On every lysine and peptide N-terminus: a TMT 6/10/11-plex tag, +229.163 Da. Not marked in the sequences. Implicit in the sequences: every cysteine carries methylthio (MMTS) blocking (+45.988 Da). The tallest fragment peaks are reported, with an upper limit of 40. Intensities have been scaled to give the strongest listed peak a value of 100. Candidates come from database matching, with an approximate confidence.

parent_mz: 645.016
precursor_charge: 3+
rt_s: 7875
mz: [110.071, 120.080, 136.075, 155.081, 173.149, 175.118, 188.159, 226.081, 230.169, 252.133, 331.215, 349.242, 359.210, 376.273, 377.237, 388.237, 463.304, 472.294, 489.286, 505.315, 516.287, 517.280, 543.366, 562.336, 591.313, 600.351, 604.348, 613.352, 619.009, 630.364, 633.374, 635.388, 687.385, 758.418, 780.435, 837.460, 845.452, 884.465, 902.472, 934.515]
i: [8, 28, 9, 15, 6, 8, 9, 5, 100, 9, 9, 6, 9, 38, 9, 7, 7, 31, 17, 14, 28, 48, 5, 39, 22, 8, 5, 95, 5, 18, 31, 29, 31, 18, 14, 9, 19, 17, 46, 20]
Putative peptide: TGEIGASGPPGFAGEK
P(correct): 0.99
Alternatives: none
Elemental formula: C80[13C]8H139N19[15N]2O27
Monoisotopic mass: 1932.0358 Da
Bond coverage: 15 of 15
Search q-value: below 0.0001
Species: Rattus norvegicus
Neutral mass: 1932.026 Da
Order not fixed by the main ion series: none
Peak labels: 120.080 = imm. F, 155.081 = GP internal, 230.169 = whole tag, 252.133 = GPP internal, 331.215 = b1, 376.273 = y1, 388.237 = b2, 489.286 = a3, 505.315 = y2, 516.287 = y8++, 517.280 = b3, 562.336 = y3, 630.364 = b4, 633.374 = y4, 687.385 = b5, 758.418 = b6, 780.435 = y5, 837.460 = y6, 845.452 = b7, 884.465 = b8-H2O, 902.472 = b8, 934.515 = y7

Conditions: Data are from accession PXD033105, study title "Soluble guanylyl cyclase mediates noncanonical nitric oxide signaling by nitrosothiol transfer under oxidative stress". Species listed for the study: Mus musculus and Rattus norvegicus. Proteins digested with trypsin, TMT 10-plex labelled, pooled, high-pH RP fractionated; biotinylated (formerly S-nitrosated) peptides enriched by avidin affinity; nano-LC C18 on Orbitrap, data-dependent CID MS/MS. The proteins underwent trypsin digestion. Instrument: Q Exactive HF.